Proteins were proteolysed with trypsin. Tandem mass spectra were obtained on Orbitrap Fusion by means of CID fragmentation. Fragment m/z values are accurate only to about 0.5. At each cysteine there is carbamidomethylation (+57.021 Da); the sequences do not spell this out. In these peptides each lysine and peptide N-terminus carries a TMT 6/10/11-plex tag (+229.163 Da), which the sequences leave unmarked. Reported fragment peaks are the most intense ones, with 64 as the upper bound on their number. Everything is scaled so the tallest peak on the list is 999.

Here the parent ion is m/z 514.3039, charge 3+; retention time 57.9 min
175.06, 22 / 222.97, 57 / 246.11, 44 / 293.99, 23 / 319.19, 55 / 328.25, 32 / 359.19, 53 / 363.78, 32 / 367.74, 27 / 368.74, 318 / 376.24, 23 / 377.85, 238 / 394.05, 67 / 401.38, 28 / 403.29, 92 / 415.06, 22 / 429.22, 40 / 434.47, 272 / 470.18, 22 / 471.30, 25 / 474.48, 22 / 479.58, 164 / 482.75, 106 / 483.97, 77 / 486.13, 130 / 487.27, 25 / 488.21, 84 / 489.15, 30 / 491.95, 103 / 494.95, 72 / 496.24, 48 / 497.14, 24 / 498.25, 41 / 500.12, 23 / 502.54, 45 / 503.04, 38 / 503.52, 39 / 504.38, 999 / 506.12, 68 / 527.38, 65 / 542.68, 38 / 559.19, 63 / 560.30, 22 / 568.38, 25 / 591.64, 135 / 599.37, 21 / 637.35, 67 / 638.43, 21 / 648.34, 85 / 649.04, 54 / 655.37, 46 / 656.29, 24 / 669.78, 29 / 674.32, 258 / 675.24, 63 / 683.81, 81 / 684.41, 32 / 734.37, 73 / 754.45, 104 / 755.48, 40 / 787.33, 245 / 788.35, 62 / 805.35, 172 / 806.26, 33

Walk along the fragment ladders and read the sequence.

Precursor (3+) at m/z 514.3039: neutral mass 1539.890 Da.

y series, read from the C-terminus, starting from water plus a proton (19.018):
y1 175.06: +156.04 = R
y2 246.11: +71.05 = A
y3 359.19: +113.08 = L/I
y4 488.21: +129.02 = E
y5 559.19: +70.98 = A
y6 674.32: +115.13 = D
y7 787.33: +113.01 = L/I
From the end of the y ladder to the whole peptide (MH+): 753.57 = an unresolved gap

b series | from N-terminus | start H+ (1.007):
b 568.38: +567.37 = an unresolved gap
b 655.37: +86.99 = S
b 754.45: +99.08 = V

What the steps support is {567.37}SVLDAELAR; they leave the rest open. Read L as L or I.

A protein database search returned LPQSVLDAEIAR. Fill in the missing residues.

Gap 567.37 -> [TMT6plex]-LPQ (567.358)
Peptide mass: 1539.882 Da (calculated).

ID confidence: 99%
Assigned peaks:
y1: 175.06
y2: 246.11
y3: 359.19
b5++: 377.85
b6++: 434.47
y4-H2O: 470.18
b7-H2O++: 482.75
y4: 488.21
y4 isotope: 489.15
b7++: 491.95
y5: 559.19
y5 isotope: 560.30
b3: 568.38
b4-H2O: 637.35
b4-H2O isotope: 638.43
b10++: 648.34
b4: 655.37
y6: 674.32
y6 isotope: 675.24
b11++: 683.81
b5: 754.45
b5 isotope: 755.48
y7: 787.33
y7 isotope: 788.35